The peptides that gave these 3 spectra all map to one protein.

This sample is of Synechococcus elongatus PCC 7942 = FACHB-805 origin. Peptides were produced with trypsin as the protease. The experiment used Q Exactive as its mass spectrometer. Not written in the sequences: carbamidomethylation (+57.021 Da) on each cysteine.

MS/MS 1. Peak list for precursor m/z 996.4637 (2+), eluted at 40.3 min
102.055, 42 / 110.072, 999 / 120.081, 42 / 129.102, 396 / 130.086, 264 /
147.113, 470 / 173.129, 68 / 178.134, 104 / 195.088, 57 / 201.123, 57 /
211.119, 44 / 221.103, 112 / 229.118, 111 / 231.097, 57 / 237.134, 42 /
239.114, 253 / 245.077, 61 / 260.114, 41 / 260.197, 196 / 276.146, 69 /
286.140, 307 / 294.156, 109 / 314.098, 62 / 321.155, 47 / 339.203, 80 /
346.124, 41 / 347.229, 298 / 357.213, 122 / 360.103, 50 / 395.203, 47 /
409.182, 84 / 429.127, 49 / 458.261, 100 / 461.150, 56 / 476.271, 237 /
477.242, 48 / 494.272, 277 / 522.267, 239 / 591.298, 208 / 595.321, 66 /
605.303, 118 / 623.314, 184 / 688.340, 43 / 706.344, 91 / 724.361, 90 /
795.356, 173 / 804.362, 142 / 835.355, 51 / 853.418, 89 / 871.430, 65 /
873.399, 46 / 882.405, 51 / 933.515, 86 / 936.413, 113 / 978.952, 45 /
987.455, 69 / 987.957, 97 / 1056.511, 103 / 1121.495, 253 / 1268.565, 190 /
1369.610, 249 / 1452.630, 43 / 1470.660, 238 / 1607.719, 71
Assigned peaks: y1 +K 147.113, y2 +L 260.197, y3 +S 347.229, y4 +E 476.271, y5 +D 591.298, y8 +TED 936.413, y10 +GQ 1121.495, y11 +F 1268.565, y12 +T 1369.610, y13 +T 1470.660, y14 +H 1607.719, y14^2+ 804.362, y16^2+ +GV 882.405, b2 +LD 229.118, b3 +G 286.140, b5 +VH 522.267, b6 +T 623.314, b7 +T 724.361, b8 +F 871.430, b10 +GQ 1056.511, y1-18 129.102, y1-17 130.086, y4-18 458.261, y14-18^2+ 795.356, y16-18^2+ 873.399, b6-18 605.303, b8-18 853.418, a2 201.123, a5 494.272, a6 595.321, precursor-18^2+ 987.455, precursor-17^2+ 987.957, internal-HT-28 211.119, internal-HT-18 221.103, internal-TE 231.097, internal-VH 237.134, internal-HT 239.114, internal-ED 245.077, internal-GVH 294.156, internal-TED 346.124, internal-EDD 360.103, internal-GVHT 395.203, internal-DGVH 409.182, internal-TEDD 461.150, immonium E 102.055, immonium H 110.072, immonium F 120.081
Best hit: LDGVHTTFGQTEDDESLK
Assignment confidence: 99%
Lower-ranked matches: -

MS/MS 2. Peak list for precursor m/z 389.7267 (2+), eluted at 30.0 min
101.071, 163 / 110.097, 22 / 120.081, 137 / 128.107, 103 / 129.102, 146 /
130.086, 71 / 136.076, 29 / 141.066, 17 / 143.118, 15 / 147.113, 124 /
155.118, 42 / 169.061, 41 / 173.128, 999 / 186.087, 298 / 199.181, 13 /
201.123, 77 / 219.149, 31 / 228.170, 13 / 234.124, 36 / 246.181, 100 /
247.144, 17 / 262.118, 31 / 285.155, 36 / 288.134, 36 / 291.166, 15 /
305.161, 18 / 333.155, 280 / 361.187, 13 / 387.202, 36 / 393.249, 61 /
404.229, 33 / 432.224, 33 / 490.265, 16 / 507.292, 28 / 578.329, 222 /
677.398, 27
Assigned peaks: y1 +K 147.113, y2 +V 246.181, y3 +F 393.249, y4 +N 507.292, y5 +A 578.329, y6 +V 677.398, b2 +TV 201.123, y1-18 129.102, y1-17 130.086, y2-18 228.170, y4-17 490.265, a2 173.128, internal-AN 186.087, internal-FV-28 219.149, internal-NF-28 234.124, internal-FV 247.144, internal-NF 262.118, internal-VAN 285.155, internal-ANF 333.155, internal-NFV 361.187, internal-VANF 432.224, immonium F 120.081
Best hit: TVANFVK
Assignment confidence: 99%
Lower-ranked matches: -

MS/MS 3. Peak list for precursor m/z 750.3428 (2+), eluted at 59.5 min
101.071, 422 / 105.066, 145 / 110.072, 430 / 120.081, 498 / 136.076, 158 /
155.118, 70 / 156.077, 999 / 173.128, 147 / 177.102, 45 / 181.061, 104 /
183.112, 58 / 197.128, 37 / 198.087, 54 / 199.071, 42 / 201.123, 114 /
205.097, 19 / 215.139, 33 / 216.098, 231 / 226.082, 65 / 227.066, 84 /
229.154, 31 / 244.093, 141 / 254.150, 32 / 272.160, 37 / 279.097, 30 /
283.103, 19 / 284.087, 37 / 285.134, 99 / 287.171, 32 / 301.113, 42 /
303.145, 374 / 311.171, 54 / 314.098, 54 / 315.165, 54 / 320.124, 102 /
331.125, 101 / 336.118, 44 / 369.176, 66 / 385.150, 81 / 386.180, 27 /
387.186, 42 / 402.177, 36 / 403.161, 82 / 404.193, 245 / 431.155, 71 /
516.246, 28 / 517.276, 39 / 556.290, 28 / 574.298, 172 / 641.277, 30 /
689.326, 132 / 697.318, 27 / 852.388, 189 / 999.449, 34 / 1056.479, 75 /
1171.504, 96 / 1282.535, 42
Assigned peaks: y1 +H 156.077, y2 +F 303.145, y3 +T 404.193, y4 +L 517.276, y5 +G 574.298, y6 +D 689.326, y7 +Y 852.388, y8 +F 999.449, y9 +G 1056.479, y10 +D 1171.504, b2 +LS 201.123, y2-18 285.134, y3-18 386.180, y5-18 556.290, y11-17 1282.535, y11-18^2+ 641.277, b2-18 183.112, b3-18 311.171, a2 173.128, internal-GF-28 177.102, internal-LT-18 197.128, internal-SQ-18 198.087, internal-GF 205.097, internal-LT 215.139, internal-SQ 216.098, internal-QD 244.093, internal-GLT-18 254.150, internal-GLT 272.160, internal-YD 279.097, internal-QDG 301.113, internal-DGF 320.124, internal-SQD 331.125, internal-YDG 336.118, internal-DGLT 387.186, immonium Q 101.071, immonium H 110.072, immonium F 120.081, immonium Y 136.076
Best hit: LSQDGFYDGLTFH
Assignment confidence: 99%
Lower-ranked matches: -

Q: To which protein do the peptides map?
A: Peptidyl-prolyl cis-trans isomerase (rot, P29820).

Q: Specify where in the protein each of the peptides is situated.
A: TVANFVK (25-31), LSQDGFYDGLTFH (32-44), LDGVHTTFGQTEDDESLK (107-124).

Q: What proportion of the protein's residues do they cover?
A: 38 of 145 residues covered (26%).